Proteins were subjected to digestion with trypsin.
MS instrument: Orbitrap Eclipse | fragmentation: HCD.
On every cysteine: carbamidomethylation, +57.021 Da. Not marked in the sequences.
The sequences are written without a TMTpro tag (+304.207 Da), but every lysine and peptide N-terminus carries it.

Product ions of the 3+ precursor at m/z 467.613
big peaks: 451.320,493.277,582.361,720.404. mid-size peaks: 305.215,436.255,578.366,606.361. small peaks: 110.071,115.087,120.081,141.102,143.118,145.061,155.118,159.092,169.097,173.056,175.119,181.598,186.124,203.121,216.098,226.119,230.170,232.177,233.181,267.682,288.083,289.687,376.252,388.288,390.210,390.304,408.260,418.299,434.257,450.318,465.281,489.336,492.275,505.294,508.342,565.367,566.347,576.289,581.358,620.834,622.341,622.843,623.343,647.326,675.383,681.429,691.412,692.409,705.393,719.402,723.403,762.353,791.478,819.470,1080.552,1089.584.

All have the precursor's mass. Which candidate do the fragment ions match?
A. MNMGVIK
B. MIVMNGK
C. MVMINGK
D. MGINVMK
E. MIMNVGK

D fits best.

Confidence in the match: near certain
Labelled peaks: 305.215: tag ion, 408.260: a1, 436.255: b1, 451.320: y1, 465.281: a2, 493.277: b2, 578.366: a3, 582.361: y2, 606.361: b3, 681.429: y3, 692.409: a4, 720.404: b4, 791.478: a5, 819.470: b5